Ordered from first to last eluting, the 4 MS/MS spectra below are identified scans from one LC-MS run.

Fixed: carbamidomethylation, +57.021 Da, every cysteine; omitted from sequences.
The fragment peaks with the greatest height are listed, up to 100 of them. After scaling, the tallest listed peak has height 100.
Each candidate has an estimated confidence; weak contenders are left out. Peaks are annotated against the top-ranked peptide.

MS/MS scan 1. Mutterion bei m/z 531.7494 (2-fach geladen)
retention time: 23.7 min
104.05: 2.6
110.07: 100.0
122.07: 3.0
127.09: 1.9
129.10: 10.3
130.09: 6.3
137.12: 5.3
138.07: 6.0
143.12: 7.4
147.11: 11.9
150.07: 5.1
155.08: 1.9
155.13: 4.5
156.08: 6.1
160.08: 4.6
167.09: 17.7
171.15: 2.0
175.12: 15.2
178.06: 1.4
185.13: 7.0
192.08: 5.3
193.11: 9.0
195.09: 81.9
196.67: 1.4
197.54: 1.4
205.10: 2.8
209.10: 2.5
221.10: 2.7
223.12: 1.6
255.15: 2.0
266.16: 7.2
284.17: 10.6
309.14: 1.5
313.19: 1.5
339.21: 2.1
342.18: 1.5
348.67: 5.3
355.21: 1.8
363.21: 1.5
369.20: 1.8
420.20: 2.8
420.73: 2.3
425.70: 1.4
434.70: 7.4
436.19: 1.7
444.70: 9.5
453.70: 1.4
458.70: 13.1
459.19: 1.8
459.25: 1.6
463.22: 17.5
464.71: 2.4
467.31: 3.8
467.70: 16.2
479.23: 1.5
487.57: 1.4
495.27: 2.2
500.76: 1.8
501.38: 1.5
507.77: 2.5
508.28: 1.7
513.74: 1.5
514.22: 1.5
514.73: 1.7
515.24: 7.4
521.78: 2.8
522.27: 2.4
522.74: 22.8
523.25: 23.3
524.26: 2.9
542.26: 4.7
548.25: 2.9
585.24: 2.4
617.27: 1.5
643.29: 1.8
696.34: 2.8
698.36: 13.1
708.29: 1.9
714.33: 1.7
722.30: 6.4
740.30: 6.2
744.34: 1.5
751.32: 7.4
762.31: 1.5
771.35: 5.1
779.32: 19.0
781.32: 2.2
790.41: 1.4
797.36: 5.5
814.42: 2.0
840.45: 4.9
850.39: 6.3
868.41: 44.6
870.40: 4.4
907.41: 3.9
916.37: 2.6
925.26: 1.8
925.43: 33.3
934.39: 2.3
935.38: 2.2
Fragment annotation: y_1 = 147.11 | y_2 = 284.17 | y_3 = 355.21 | y_4 = 515.24 | y_5 = 643.29 | y_6 = 714.33 | y_7 = 771.35 | y_8 = 868.41 | y_8^2+ = 434.70 | y_9 = 925.43 | y_9^2+ = 463.22 | b_2 = 195.09 | b_5 = 420.20 | b_6 = 548.25 | b_7 = 708.29 | b_8 = 779.32 | b_9 = 916.37 | b_9^2+ = 458.70 | y_1-H2O = 129.10 | y_1-NH3 = 130.09 | y_2-H2O = 266.16 | b_8-NH3 = 762.31 | a_2 = 167.09 | a_8 = 751.32 | parent-H2O^2+ = 522.74 | int. GP-CO = 127.09 | int. GP = 155.08 | int. AH = 209.10 | int. PGAQCA = 585.24 | H immonium = 110.07 | parent-H2O^2+ isotope = 523.25
Call: HGPGAQCAHK
Confidence: 99%
Could also be: none in contention
Modifications: only the fixed ones | Molecular formula: C43H67N17O13S | Source protein: Dolichyl-diphosphooligosaccharide--protein glycosyltransferase subunit STT3B (STT3B, Q8TCJ2)

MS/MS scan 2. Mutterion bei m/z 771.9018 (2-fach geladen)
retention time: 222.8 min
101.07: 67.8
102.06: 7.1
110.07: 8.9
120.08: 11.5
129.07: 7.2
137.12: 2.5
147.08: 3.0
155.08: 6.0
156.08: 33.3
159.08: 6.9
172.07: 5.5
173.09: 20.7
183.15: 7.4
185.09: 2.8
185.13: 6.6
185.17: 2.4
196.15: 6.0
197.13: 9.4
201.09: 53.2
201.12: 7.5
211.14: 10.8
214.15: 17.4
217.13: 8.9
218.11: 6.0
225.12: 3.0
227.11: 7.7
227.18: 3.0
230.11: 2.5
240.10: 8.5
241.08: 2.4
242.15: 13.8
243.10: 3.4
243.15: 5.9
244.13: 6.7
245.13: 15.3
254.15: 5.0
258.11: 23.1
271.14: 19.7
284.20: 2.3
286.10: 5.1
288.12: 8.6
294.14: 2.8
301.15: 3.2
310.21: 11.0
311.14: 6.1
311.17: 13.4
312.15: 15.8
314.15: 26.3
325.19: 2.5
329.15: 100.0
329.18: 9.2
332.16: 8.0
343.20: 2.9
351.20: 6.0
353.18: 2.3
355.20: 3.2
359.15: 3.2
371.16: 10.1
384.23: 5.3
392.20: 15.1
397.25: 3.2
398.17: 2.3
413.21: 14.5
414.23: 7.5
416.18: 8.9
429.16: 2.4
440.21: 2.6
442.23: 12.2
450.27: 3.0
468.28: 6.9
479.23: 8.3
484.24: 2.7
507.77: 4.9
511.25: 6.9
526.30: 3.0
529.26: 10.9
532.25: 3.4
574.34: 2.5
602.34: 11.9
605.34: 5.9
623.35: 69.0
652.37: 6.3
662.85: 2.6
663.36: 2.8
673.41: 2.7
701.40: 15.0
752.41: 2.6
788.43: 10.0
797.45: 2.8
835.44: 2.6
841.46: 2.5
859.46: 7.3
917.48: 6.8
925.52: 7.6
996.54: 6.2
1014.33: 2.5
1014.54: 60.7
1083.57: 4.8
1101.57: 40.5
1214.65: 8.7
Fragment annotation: y_1 = 156.08 | y_2 = 227.11 | y_3 = 314.15 | y_4 = 413.21 | y_5 = 526.30 | y_6 = 623.35 | y_8 = 917.48 | y_9 = 1014.54 | y_9^2+ = 507.77 | y_10 = 1101.57 | y_11 = 1214.65 | b_2 = 201.09 | b_3 = 329.15 | b_4 = 442.23 | b_5 = 529.26 | y_6-H2O = 605.34 | y_7-H2O = 752.41 | y_9-H2O = 996.54 | y_10-H2O = 1083.57 | y_12-H2O^2+ = 662.85 | b_3-H2O = 311.14 | b_5-H2O = 511.25 | a_2 = 173.09 | a_3 = 301.15 | a_4 = 414.23 | int. SA = 159.08 | int. PL-CO = 183.15 | int. SP = 185.09 | int. IS = 201.12 | int. PL = 211.14 | int. QI-CO = 214.15 | int. PF-CO = 217.13 | int. EQ-CO = 230.11 | int. EQ-H2O = 240.10 | int. QI = 242.15 | int. PF = 245.13 | int. EQ = 258.11 | int. PLV = 310.21 | int. QIS-H2O = 311.17 | int. QIS = 329.18 | int. SPF = 332.16 | int. PFF = 392.20 | int. PLVSA = 468.28 | int. SPFF = 479.23 | int. PFFPL = 602.34 | int. PFFPLV = 701.40 | Q immonium = 101.07 | E immonium = 102.06 | H immonium = 110.07 | F immonium = 120.08
Call: AEQISPFFPLVSAH
Confidence: 99%
Could also be: none in contention
Modifications: none | Molecular formula: C73H107N17O20 | Source protein: Testis-expressed protein 10 (TEX10, Q9NXF1)

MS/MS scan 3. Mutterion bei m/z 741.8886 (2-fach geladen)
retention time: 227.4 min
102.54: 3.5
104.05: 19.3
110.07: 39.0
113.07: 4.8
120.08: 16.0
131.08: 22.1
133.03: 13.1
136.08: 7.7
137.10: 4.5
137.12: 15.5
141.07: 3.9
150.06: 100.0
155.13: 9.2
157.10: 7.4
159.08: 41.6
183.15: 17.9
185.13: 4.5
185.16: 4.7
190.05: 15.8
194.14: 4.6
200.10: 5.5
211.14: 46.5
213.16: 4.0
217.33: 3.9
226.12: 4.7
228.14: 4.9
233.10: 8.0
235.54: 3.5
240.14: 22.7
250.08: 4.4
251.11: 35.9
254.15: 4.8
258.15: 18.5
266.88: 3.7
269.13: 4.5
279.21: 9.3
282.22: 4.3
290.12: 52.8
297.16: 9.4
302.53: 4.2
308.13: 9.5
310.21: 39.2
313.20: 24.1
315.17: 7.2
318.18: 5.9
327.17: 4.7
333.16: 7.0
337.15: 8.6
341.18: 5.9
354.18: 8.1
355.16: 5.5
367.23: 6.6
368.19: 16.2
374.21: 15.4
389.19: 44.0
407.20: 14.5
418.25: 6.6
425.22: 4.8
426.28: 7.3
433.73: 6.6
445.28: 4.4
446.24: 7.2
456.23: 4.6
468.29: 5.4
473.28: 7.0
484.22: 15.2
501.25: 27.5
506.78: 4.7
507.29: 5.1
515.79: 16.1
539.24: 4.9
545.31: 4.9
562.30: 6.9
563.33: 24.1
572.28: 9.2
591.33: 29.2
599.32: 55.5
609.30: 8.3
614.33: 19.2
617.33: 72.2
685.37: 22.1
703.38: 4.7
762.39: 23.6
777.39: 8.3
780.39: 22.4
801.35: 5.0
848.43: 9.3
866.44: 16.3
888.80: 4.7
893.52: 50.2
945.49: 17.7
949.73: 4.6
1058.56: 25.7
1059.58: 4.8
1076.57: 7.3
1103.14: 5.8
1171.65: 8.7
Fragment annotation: y_1 = 150.06 | y_2 = 251.11 | y_3 = 308.13 | y_4 = 407.20 | y_6 = 617.33 | y_7 = 780.39 | b_2 = 159.08 | b_3 = 258.15 | b_4 = 315.17 | b_8 = 703.38 | b_9 = 866.44 | b_11 = 1076.57 | y_2-H2O = 233.10 | y_3-H2O = 290.12 | y_4-H2O = 389.19 | y_6-H2O = 599.32 | y_7-H2O = 762.39 | b_2-H2O = 141.07 | b_3-H2O = 240.14 | b_4-H2O = 297.16 | b_5-H2O = 368.19 | b_6-H2O = 425.22 | b_7-H2O = 572.28 | b_8-H2O = 685.37 | b_9-H2O = 848.43 | b_10-H2O = 945.49 | a_2 = 131.08 | int. VG = 157.10 | int. PL-CO = 183.15 | int. LV-CO = 185.16 | int. PL = 211.14 | int. LV = 213.16 | int. VGA = 228.14 | int. PLV = 310.21 | int. GFL = 318.18 | int. GAGF = 333.16 | int. PLVG = 367.23 | int. LYP = 374.21 | int. YPLV = 473.28 | M immonium = 104.05 | F immonium = 120.08 | Y immonium = 136.08
Call: ASVGAGFLYPLVGTM
Confidence: 99%
Could also be: none in contention
Modifications: none | Molecular formula: C69H107N15O19S | Source protein: C-1-tetrahydrofolate synthase, cytoplasmic (MTHFD1, P11586)

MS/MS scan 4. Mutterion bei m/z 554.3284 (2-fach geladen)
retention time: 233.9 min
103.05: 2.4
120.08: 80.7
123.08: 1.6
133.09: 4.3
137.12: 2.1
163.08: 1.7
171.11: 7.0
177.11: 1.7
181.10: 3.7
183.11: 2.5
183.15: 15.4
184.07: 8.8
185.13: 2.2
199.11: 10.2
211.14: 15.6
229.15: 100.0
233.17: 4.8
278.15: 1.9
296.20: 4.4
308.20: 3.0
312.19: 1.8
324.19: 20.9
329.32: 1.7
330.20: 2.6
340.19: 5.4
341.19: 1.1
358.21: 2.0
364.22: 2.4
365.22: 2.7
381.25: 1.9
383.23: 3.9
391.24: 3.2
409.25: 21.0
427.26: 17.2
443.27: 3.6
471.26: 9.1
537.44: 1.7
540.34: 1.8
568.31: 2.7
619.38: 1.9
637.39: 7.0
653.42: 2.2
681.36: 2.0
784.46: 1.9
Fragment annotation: y_2 = 229.15 | y_3 = 330.20 | y_4 = 427.26 | y_5 = 540.34 | y_6 = 637.39 | y_7 = 784.46 | b_3 = 324.19 | b_4 = 471.26 | b_5 = 568.31 | y_2-H2O = 211.14 | y_3-H2O = 312.19 | y_4-H2O = 409.25 | y_6-H2O = 619.38 | a_2 = 183.11 | a_3 = 296.20 | a_4 = 443.27 | int. PT-CO = 171.11 | int. PT-H2O = 181.10 | int. PT = 199.11 | int. PLP = 308.20 | int. LFP = 358.21 | F immonium = 120.08
Call: [-17.0265]-QVLFPLPTPL
Confidence: 99%
Could also be: none in contention
Modifications: cyclisation to pyroglutamate on the N-terminus | Molecular formula: C56H86N10O13 | Source protein: Mitogen-activated protein kinase kinase kinase kinase 1 (MAP4K1, Q92918)

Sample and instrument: The specimen is from Homo sapiens. The sample: material: formalin-fixed paraffin-embedded tumor tissue; clinical group: diffuse large B-cell lymphoma; mixed: patient tumor and super-SILAC cell line standard; extract: tryptic peptides, strong anion exchange fractionation. Frag. method: HCD.